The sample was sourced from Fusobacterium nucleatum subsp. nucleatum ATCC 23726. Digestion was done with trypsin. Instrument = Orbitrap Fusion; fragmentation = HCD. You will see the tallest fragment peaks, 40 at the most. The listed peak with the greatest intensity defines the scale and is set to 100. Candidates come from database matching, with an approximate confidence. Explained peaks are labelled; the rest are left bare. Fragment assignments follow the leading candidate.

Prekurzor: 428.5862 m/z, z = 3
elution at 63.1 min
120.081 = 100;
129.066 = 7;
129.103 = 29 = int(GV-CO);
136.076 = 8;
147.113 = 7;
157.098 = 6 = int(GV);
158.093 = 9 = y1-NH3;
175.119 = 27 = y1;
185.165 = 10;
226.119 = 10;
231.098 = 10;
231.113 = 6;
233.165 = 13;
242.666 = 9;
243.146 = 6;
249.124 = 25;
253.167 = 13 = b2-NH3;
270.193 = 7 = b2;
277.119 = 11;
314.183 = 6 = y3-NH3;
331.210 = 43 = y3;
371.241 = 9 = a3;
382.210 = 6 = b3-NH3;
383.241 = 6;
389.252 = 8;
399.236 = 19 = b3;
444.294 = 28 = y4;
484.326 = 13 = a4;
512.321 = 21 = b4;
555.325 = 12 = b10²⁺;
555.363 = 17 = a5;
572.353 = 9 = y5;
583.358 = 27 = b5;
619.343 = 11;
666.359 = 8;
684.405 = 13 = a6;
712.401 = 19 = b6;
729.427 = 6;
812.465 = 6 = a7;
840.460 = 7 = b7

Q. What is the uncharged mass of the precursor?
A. 1282.737 Da, the result of (m/z minus 1.00728) times 3.

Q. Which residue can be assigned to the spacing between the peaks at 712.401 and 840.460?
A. They sit 128.059 apart, and that matches glutamine (Q) (residue mass 128.059).

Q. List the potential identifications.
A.
1. LRELAEQLGVR: 99%

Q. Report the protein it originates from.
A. tRNA-specific 2-thiouridylase MnmA 1 (mnmA1, Q8R5X3), residues 180 to 190.

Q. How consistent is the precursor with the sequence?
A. The deviation from the calculated m/z of 428.5859 is +0.8 ppm.

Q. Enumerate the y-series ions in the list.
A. y1, y3, y4 and y5.